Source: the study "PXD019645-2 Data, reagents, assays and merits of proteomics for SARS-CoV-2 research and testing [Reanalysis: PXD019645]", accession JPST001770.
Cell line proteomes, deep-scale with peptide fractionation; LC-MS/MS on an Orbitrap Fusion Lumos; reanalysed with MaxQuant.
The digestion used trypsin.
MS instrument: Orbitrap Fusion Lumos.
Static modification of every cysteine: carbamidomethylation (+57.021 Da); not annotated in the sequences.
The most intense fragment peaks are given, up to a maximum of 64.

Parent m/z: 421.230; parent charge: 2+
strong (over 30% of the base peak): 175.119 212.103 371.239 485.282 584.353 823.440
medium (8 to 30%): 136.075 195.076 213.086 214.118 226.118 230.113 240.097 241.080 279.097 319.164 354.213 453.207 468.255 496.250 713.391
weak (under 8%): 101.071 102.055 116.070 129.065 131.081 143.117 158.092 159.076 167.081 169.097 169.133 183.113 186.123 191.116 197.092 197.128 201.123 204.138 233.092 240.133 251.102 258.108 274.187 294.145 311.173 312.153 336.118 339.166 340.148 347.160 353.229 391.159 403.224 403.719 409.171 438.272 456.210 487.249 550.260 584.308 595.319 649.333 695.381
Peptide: QEVNPVR
P(correct): 99%
Could also be: none
Modifications: none
Monoisotopic mass: 840.4454 Da
Identified fragments: a_1 (101.071), Imm-E (102.055), y_1-NH3 (158.092), int. PV-CO (169.133), y_1 (175.119), int. VN-CO (186.123), int. PV (197.128), int. NP (212.103), int. VN (214.118), a_2 (230.113), b_2-H2O (240.097), b_2-NH3 (241.080), b_2 (258.108), y_2 (274.187), int. VNP (311.173), b_3-H2O (339.166), b_3-NH3 (340.148), y_3-H2O (353.229), y_3-NH3 (354.213), y_3 (371.239), b_4-H2O (453.207), y_4-NH3 (468.255), y_4 (485.282), b_5-H2O (550.260), y_5 (584.353), b_6-H2O (649.333), y_6-H2O (695.381), y_6 (713.391)